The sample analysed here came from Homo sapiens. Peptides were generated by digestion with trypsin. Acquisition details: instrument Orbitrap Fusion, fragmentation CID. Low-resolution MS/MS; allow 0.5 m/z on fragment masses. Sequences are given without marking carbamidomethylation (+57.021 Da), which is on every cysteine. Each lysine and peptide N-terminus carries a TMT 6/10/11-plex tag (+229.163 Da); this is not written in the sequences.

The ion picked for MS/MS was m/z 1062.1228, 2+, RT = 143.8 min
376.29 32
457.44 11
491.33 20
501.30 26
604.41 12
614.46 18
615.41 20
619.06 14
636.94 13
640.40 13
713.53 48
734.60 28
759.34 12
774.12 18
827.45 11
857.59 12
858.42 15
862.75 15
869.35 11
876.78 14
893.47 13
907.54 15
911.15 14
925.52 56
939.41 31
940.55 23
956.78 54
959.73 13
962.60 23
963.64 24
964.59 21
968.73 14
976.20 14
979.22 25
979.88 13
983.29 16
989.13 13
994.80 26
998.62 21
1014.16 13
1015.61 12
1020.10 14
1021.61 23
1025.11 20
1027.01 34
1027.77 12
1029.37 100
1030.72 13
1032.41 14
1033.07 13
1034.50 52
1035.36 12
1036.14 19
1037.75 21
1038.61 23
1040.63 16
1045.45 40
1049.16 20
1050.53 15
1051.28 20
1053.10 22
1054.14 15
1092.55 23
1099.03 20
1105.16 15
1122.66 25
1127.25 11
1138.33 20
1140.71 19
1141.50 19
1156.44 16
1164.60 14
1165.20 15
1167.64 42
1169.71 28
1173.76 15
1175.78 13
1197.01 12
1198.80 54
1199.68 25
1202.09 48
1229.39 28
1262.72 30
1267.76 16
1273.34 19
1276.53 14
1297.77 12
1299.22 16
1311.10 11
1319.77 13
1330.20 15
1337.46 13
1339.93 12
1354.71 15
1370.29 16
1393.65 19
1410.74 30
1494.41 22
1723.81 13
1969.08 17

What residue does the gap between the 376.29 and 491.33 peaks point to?
Delta = 115.04; match: aspartate (D) (residue mass 115.03).

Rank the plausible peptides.
GLTIVGSVLEGTYLDK, probability 99%

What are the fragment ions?
* 376.29 = y1
* 491.33 = y2
* 501.30 = b3
* 604.41 = y3
* 614.46 = b4
* 713.53 = b5
* 857.59 = b7
* 907.54 = y6-H2O
* 925.52 = y6
* 956.78 = b8
* 1053.10 = precursor-H2O²⁺
* 1167.64 = y8
* 1198.80 = b10
* 1199.68 = b10+i
* 1410.74 = y11

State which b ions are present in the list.
b3, b4, b5, b7, b8 and b10.

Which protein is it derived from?
Solute carrier family 12 member 7 (SLC12A7, Q9Y666), residues 723 to 738.

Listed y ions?
y1, y2, y3, y6, y8 and y11.